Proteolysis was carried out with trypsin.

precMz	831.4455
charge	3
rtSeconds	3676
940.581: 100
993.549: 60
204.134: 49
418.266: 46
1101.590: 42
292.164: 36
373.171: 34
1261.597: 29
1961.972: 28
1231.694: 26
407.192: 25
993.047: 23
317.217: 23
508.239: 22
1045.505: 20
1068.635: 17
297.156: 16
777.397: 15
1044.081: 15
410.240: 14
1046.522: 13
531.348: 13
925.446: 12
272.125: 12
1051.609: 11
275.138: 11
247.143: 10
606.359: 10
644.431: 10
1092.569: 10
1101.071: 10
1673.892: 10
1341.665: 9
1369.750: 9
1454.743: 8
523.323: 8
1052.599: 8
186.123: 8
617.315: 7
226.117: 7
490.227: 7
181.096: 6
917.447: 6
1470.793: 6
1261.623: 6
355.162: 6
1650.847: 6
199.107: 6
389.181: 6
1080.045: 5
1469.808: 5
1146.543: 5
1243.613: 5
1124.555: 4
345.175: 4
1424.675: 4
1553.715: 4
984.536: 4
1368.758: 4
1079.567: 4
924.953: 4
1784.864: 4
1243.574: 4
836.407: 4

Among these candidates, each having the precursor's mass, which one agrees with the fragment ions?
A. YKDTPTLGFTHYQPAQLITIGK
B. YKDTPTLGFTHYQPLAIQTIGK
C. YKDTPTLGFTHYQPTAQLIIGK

A
Count the b and y ions that match: 21 for A, 18 for B and 16 for C.

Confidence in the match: 0.99
Labelled peaks:
204.134,y2 +GK
317.217,y3 +I
418.266,y4 +T
531.348,y5 +I
644.431,y6 +L
940.581,y9 +PAQ
1068.635,y10 +Q
1231.694,y11 +Y
1368.758,y12 +H
1469.808,y13 +T
1673.892,y15 +GF
993.047,y18++ +PTL
1101.071,y20++ +DT
292.164,b2 +YK
407.192,b3 +D
508.239,b4 +T
1124.555,b10
1261.623,b11 +H
1424.675,b12 +Y
924.953,b16++
1961.972,b17 +L
186.123,y2-H2O
1051.609,y10-NH3
984.536,y18-NH3++
1092.569,y20-NH3++
275.138,b2-NH3
389.181,b3-H2O
490.227,b4-H2O
1243.613,b11-H2O
1080.045,b19-NH3++
181.096,internal TP-H2O
199.107,internal TP
226.117,internal QP
297.156,internal QPA
345.175,internal KDT
410.240,internal PAQL
523.323,internal PAQLI